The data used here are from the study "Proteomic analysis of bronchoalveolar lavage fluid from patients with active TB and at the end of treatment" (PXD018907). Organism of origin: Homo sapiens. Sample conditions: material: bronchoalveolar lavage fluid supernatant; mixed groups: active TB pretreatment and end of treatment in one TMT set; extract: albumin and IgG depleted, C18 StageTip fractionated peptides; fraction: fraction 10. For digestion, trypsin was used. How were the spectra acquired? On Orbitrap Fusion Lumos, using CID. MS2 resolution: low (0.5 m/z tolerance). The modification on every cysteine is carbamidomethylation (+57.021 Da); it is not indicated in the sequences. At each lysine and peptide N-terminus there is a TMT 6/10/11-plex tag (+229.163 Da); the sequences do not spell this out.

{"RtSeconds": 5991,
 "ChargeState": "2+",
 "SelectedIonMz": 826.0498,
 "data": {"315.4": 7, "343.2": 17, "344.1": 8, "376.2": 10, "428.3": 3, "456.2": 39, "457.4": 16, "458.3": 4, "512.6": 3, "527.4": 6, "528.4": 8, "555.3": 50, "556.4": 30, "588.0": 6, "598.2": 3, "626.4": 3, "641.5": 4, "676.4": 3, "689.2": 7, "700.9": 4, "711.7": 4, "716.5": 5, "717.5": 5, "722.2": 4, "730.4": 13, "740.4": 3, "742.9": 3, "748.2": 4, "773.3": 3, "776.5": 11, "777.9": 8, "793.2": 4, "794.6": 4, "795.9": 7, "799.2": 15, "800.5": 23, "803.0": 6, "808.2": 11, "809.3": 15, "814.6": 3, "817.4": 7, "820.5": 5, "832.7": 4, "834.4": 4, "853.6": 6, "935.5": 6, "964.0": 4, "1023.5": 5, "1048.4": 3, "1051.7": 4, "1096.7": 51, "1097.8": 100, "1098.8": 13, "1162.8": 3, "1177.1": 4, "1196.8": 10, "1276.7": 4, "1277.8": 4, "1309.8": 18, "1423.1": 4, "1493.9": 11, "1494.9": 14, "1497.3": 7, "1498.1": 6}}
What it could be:
- LLVPSLPNLVK	98%
Mods: only the fixed ones
Formula: C73[13C]8H141N15[15N]2O18
Error: +0.1 ppm
Bond coverage: 4 of 10
Observed mass: 1650.085 Da
Peptide ends: one end was not made by the enzyme
Residues whose order the peaks leave open: P4-V10
Peak annotations:
1096.7 y(8)
555.3 b(3)
456.2 b(2)
343.2 b(1)
457.4 b(2) M+1
376.2 y(1)
527.4 a(3)
834.4 b(6)-H2O
428.3 a(2)